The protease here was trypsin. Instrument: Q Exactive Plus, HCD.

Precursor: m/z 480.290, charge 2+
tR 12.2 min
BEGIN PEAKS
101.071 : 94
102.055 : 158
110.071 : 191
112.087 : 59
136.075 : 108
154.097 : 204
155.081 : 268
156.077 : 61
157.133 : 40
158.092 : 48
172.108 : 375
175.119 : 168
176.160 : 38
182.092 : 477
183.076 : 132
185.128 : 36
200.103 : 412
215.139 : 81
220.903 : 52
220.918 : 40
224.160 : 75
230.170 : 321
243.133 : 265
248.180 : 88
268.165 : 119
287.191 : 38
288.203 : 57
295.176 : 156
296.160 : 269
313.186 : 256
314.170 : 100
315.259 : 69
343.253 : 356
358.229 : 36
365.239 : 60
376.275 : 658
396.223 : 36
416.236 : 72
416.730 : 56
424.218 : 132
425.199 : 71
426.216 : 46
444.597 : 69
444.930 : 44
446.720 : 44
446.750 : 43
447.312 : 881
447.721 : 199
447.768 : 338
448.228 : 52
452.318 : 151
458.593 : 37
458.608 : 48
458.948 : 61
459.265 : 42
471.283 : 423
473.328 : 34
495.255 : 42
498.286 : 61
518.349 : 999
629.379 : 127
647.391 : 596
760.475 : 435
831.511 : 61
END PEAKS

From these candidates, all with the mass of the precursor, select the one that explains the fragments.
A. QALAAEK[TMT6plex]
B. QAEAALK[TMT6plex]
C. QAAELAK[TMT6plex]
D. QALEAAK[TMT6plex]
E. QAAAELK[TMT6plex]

D, namely QALEAAK[TMT6plex]. b and y ion matches: 6 for A, 4 for B, 5 for C, 8 for D and 4 for E.

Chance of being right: 0.99
Labelled peaks:
101.071: a1
102.055: E immonium
157.133: int. AL-CO
172.108: a2
182.092: b2-H2O
183.076: b2-NH3
185.128: int. AL
200.103: b2
215.139: int. LE-CO
230.170: intact tag
243.133: int. LE
295.176: b3-H2O
296.160: b3-NH3
313.186: b3
314.170: int. ALE
376.275: y1
424.218: b4-H2O
425.199: b4-NH3
447.312: y2
471.283: precursor-H2O++
495.255: b5-H2O
518.349: y3
629.379: y4-H2O
647.391: y4
760.475: y5
831.511: y6